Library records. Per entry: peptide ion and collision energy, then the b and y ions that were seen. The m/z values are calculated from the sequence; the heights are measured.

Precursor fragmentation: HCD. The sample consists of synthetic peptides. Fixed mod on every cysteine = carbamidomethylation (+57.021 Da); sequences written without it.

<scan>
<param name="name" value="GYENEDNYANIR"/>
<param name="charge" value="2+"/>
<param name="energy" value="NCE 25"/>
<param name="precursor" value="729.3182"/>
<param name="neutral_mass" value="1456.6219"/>
<m_z>175.119 221.092 288.203 350.135 402.246 464.178 473.283 497.733 554.755 593.220 619.276 636.346 700.807 708.247 750.389 822.290 865.416 985.353 994.459 1056.391 1108.502 1170.433 1237.544 1283.517</m_z>
<h>340 629 290 220 519 90 849 10 100 210 180 500 60 50 480 30 999 60 470 30 749 20 230 30</h>
<ann>"y1" "b2" "y2" "b3" "y3" "b4" "y4" "y8++" "y9++" "b5" "y10++" "y5" "y11++" "b6" "y6" "b7" "y7" "b8" "y8" "b9" "y9" "b10" "y10" "b11"</ann>
</scan>

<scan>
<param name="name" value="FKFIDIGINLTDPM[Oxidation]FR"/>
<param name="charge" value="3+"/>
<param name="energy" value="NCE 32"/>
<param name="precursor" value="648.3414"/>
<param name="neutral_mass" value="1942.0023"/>
<m_z>175.119 276.171 283.641 322.187 341.155 423.239 469.223 524.795 536.323 566.276 651.350 681.302 764.434 782.350 821.456 895.434 934.540 1009.477 1048.583</m_z>
<h>40 120 170 40 20 70 20 30 60 999 110 310 90 509 280 110 140 130 190</h>
<ann>"y1" "b2" "y4++" "y2" "y5++" "b3" "y3" "b9++" "b4" "y4" "b5" "y5" "b6" "y6" "b7" "y7" "b8" "y8" "b9"</ann>
</scan>

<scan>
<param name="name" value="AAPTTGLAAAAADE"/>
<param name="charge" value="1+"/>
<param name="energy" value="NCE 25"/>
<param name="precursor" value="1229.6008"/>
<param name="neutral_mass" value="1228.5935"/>
<m_z>334.124 405.162 476.199 499.251 547.236 612.335 618.273 683.372 731.357 754.409 788.378 825.446 889.426 896.484 967.521 1082.548 1087.527</m_z>
<h>10 20 40 60 50 619 130 869 40 999 60 979 50 669 330 120 529</h>
<ann>"y3" "y4" "y5" "b6" "y6" "b7" "y7" "b8" "y8" "b9" "y9" "b10" "y10" "b11" "b12" "b13" "y12"</ann>
</scan>

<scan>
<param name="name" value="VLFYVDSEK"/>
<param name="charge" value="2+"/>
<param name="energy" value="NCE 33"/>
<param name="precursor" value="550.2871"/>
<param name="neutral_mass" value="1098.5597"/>
<m_z>147.113 213.160 276.155 360.228 363.187 444.211 478.214 577.283 740.346 887.415 1000.499</m_z>
<h>30 420 30 40 160 30 180 300 440 999 150</h>
<ann>"y1" "b2" "y2" "b3" "y3" "y7++" "y4" "y5" "y6" "y7" "y8"</ann>
</scan>

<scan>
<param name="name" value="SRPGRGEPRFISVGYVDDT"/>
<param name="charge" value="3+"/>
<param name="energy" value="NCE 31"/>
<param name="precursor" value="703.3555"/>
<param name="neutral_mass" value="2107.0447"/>
<m_z>120.066 235.092 244.140 370.694 748.908 830.439 879.974 932.963 937.487 1368.679</m_z>
<h>285 285 143 999 285 571 285 285 285 143</h>
<ann>"y1" "y2" "b2" "b7++" "b14++" "b15++" "b16++" "y17++" "b17++" "y12"</ann>
</scan>

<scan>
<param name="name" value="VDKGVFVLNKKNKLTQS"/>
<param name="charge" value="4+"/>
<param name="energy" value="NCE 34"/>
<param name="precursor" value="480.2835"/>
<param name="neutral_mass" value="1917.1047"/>
<m_z>106.050 215.103 234.108 250.147 323.682 335.156 343.198 391.903 400.219 409.740 410.252 424.926 448.240 473.788 473.949 499.287 528.659 530.809 562.342 568.677 576.335 587.351 607.019 636.885 646.356 690.378 710.420 735.943 745.424 759.954 788.464 818.473 946.568 1060.611 1173.695</m_z>
<h>659 210 270 40 80 210 180 10 519 40 20 10 50 180 20 659 30 450 40 90 160 999 210 430 779 150 240 120 140 30 220 170 80 70 30</h>
<ann>"y1" "b2" "y2" "b5++" "b6++" "y3" "b3" "y10+++" "b4" "y7++" "b11+++" "y11+++" "y4" "y8++" "y12+++" "b5" "b14+++" "y9++" "b15+++" "y15+++" "y5" "y10++" "y16+++" "y11++" "b6" "y6" "y12++" "b13++" "b7" "y13++" "y14++" "y7" "y8" "y9" "y10"</ann>
</scan>

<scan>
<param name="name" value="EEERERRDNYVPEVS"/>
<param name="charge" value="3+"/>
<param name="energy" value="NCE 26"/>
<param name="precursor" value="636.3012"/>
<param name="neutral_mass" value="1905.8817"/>
<m_z>205.118 431.214 738.845 851.893 901.427</m_z>
<h>250 250 500 999 250</h>
<ann>"y2" "y4" "b11++" "b13++" "b14++"</ann>
</scan>

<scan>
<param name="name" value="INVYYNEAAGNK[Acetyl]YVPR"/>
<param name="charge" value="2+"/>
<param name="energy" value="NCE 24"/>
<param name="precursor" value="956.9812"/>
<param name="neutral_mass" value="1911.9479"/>
<m_z>175.119 228.134 272.172 327.203 371.240 490.266 534.303 653.329 704.409 767.372 818.452 843.418 875.473 896.415 946.510 967.452 1017.548 1038.489 1146.590 1260.633 1423.696 1586.760 1641.791</m_z>
<h>70 470 999 500 280 160 200 130 90 70 60 60 699 170 639 50 589 70 290 649 500 400 70</h>
<ann>"y1" "b2" "y2" "b3" "y3" "b4" "y4" "b5" "y5" "b6" "y6" "y14++" "y7" "b7" "y8" "b8" "y9" "b9" "y10" "y11" "y12" "y13" "b14"</ann>
</scan>